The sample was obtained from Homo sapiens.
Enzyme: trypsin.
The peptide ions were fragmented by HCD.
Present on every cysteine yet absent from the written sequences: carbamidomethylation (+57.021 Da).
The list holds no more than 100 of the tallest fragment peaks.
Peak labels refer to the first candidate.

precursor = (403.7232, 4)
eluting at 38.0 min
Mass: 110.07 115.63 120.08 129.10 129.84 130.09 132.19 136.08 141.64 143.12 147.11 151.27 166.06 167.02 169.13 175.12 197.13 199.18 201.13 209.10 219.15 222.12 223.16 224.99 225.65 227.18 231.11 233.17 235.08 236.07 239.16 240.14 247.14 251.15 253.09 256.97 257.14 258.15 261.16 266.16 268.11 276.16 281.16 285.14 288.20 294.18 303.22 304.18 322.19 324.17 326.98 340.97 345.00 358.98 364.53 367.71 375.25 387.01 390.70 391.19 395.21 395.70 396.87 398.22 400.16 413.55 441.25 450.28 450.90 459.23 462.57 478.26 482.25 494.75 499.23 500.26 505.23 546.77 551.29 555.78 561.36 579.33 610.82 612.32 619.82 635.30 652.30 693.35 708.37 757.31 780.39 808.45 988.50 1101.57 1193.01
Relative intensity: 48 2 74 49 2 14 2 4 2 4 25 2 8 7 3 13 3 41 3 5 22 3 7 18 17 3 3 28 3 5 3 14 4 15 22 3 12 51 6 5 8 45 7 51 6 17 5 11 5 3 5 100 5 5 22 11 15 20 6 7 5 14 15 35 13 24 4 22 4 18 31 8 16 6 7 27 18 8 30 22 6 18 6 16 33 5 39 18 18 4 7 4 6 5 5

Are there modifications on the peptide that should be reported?
No.

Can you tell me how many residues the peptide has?
Number of residues: 13.

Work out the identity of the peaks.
{"y(1)": 147.11, "y(2)": 276.16, "y(4)": 505.23, "y(5)": 652.30, "y(6)": 780.39, "y(6)(2+)": 390.70, "y(7)(2+)": 459.23, "y(8)": 988.50, "y(8)(2+)": 494.75, "y(9)": 1101.57, "y(9)(2+)": 551.29, "y(10)(2+)": 619.82, "y(10)(3+)": 413.55, "y(11)(2+)": 693.35, "y(11)(3+)": 462.57, "y(12)(3+)": 500.26, "b(2)": 227.18, "y(1)-H2O": 129.10, "y(1)-NH3": 130.09, "y(2)-H2O": 258.15, "y(10)-H2O(2+)": 610.82, "a(2)": 199.18, "int. AH": 209.10, "int. HL-CO": 223.16, "int. LF-CO": 233.17, "int. HL": 251.15, "int. FH-CO": 257.14, "int. LF": 261.16, "int. HK": 266.16, "int. FH": 285.14, "int. HLA": 322.19, "int. LFH": 398.22, "int. LAHK": 450.28, "Imm-H": 110.07, "Imm-F": 120.08}

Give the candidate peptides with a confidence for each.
{"LLFHLAHKFNDEK": 0.99}

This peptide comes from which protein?
Intraflagellar transport protein 56 (IFT56, A0AVF1), residues 126 to 138.